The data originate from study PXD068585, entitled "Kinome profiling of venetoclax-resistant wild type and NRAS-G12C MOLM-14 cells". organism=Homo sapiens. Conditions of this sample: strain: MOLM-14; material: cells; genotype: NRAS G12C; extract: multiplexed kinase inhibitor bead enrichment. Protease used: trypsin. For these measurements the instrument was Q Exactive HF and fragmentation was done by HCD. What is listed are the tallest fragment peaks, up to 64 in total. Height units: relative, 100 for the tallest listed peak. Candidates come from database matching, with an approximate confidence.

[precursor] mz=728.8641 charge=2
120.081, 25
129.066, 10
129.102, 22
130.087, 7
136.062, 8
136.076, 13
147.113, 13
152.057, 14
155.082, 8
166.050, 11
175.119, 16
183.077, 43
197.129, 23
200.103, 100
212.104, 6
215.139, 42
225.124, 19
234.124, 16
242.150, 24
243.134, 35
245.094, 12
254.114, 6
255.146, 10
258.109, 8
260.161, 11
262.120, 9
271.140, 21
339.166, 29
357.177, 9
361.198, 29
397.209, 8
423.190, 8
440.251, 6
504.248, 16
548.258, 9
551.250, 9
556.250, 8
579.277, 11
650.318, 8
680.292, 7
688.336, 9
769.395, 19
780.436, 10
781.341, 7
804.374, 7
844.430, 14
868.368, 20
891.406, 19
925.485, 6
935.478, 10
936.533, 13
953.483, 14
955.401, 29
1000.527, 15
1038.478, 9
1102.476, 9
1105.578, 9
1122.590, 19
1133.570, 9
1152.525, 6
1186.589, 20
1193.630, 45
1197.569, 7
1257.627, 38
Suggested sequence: AQAGEGVRPSPM[Oxidation]QL
Posterior probability: 98%
Other possibilities: none
Chemical formula: C60H101N19O21S; Calculated monoisotopic mass: 1455.7140 Da; Error: -0.3 ppm; Explained intensity: 49%; Backbone bonds with an ion: 7 of 13; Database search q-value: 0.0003; Protein's organism: Homo sapiens; Observed mass: 1455.714 Da; Termini: one end was not made by the enzyme
Fragment assignments:
260.161 → y2
504.248 → y4
688.336 → y6
844.430 → y7
1000.527 → y9
1186.589 → y11
1257.627 → y12
200.103 → b2
271.140 → b3
769.395 → b8
953.483 → b10
1197.569 → b12
242.150 → y2-H2O
243.134 → y2-NH3
440.251 → y4-CH4SO
780.436 → y7-CH4SO
925.485 → y8-H2O
936.533 → y9-CH4SO
1122.590 → y11-CH4SO
1193.630 → y12-CH4SO
183.077 → b2-NH3
254.114 → b3-NH3
935.478 → b10-H2O
1133.570 → b12-CH4SO
258.109 → int AGE